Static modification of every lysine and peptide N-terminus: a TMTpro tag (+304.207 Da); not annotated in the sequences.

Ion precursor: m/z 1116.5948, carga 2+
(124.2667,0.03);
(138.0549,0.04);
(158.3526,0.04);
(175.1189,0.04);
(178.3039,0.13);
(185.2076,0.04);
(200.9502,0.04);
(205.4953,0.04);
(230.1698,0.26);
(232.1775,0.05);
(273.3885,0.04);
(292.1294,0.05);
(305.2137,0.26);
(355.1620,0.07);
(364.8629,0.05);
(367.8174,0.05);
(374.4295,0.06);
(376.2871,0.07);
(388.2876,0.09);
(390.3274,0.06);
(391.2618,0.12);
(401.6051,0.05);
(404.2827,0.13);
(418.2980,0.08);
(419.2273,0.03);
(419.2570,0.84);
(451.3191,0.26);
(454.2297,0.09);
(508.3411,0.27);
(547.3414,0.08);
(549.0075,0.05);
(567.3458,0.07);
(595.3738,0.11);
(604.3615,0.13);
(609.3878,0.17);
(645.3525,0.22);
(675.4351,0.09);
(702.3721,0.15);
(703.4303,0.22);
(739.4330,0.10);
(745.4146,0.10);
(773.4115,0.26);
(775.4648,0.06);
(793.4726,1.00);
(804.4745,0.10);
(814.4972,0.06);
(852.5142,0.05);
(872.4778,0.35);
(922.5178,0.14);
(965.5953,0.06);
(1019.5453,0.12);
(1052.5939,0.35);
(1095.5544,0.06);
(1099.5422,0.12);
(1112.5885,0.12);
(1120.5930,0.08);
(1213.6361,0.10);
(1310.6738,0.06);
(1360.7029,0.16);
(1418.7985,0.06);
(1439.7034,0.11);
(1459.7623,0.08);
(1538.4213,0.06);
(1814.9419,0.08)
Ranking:
- NPEGAVFTW(kyn)EPSTGK	90%
Mods: oxidation to kynurenine on W9
Monoisotopic mass: 2231.1719 Da
Cleavages seen: 12 of 14
Precursor neutral mass: 2231.175 Da
Ions assigned:
- y5, 793.4726
- b1, 419.2570
- b6, 872.4778
- y2, 508.3411
- cleaved tag, 305.2137
- b5, 773.4115
- y1, 451.3191
- b3, 645.3525
- y3, 609.3878
- y9, 1360.7029
- b4, 702.3721
- y6, 922.5178
- b7, 1019.5453
- y7, 1112.5885
- a1, 391.2618
- b10, 1439.7034
- a5, 745.4146
- y8, 1213.6361
- int PEGAV, 454.2297
- y10, 1459.7623
- b8, 1120.5930
- int PEGA, 355.1620
- b9, 1310.6738
- y5-H2O, 775.4648
- y7-NH3, 1095.5544
- int TW(kyn), 292.1294
- int AVFT, 419.2273

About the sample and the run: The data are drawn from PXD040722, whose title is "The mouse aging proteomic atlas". Organism of origin: Mus musculus. Experimental condition: strain: C57BL/6J; genotype: wild type; mixed in run: ages 6, 15, 24 and 30 months. The proteins had been digested by trypsin. Data were collected on Orbitrap Fusion Lumos.